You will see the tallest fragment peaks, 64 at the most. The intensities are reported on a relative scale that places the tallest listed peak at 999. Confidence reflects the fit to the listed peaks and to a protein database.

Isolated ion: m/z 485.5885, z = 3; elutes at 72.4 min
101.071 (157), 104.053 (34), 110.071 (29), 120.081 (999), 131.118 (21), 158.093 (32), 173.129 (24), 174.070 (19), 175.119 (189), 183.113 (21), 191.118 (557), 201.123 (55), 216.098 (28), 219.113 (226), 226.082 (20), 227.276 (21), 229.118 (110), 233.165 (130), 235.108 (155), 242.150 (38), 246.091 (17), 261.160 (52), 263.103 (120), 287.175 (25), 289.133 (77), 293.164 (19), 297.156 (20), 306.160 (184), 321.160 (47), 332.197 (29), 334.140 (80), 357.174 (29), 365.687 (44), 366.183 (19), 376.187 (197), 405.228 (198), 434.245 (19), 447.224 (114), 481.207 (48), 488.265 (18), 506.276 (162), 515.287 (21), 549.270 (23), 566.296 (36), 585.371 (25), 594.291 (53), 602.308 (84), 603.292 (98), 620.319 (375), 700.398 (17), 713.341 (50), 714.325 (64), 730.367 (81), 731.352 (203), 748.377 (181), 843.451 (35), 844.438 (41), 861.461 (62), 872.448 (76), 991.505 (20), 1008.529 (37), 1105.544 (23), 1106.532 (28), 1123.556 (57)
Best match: AFIDFLQNTVMR
Estimated probability: 0.99
Other possibilities: -
Modifications: none
Elemental formula: C66H103N17O18S
Backbone bonds with an ion: 10 of 11
Order not shown by the fragments: A1-F2
Fragment assignments: 120.081 (immonium F), 191.118 (a2), 620.319 (y5), 219.113 (b2), 731.352 (y6-NH3), 405.228 (y3), 376.187 (internal FID), 175.119 (y1), 306.160 (y2), 748.377 (y6), 506.276 (y4), 101.071 (immonium Q), 235.108 (internal DF-CO), 233.165 (internal FI-CO), 263.103 (internal DF), 447.224 (b4), 229.118 (internal ID), 603.292 (y5-NH3), 602.308 (y5-H2O), 730.367 (y6-H2O), 289.133 (y2-NH3), 861.461 (y7), 1123.556 (y9), 201.123 (internal TV), 594.291 (b5), 261.160 (internal FI), 365.687 (y6-H2O^2+), 844.438 (y7-NH3), 242.150 (internal LQ), 1008.529 (y8), 566.296 (a5), 843.451 (y7-H2O), 104.053 (immonium M), 158.093 (y1-NH3), 332.197 (b3), 1106.532 (y9-NH3), 216.098 (internal NT), 173.129 (internal TV-CO), 1105.544 (y9-H2O), 183.113 (internal TV-H2O), 991.505 (y8-NH3), 366.183 (y6-NH3^2+), 488.265 (y4-H2O)

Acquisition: Protease used: trypsin. Fragmentation was carried out by HCD.